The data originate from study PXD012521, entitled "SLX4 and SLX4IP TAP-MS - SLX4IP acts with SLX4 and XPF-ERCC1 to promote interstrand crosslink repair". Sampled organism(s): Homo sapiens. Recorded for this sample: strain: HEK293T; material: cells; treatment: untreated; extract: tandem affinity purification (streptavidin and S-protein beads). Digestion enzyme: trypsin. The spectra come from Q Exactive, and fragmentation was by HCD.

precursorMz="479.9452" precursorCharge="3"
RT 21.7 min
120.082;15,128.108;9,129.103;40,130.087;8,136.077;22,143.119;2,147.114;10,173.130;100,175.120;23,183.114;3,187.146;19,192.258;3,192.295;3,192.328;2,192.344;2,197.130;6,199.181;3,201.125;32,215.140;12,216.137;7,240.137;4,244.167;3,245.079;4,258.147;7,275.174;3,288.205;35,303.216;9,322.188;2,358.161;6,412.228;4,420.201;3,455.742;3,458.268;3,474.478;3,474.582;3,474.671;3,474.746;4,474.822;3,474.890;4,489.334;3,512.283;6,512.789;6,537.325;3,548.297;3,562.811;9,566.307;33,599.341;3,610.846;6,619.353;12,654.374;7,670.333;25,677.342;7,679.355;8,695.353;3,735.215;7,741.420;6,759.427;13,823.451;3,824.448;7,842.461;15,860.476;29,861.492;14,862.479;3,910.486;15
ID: SILTLSKEPGHQK
Est. probability: 0.99
Molecular formula: C63H108N18O20 | Mass error: +10.4 ppm | Share of listed intensity explained: 47% | Cleavages seen: 10 of 12 | From protein: Structure-specific endonuclease subunit SLX4 (SLX4, Q8IY92) | Observed mass: 1436.814 Da | Order taken from the database: S1-I2, P9-G10
Assignments:
y1-H2O	129.103
y1-NH3	130.087
y1	147.114
a2	173.130
b2-H2O	183.114
b2	201.125
y2-NH3	258.147
y2	275.174
y3	412.228
PGHQ internal	420.201
y8++	455.742
LSKE internal	458.268
y9++	512.283
y9++ iso1	512.789
y10++	562.811
y5	566.307
y11-NH3++	610.846
y11++	619.353
y6-H2O	677.342
y6	695.353
y7	823.451
y8	910.486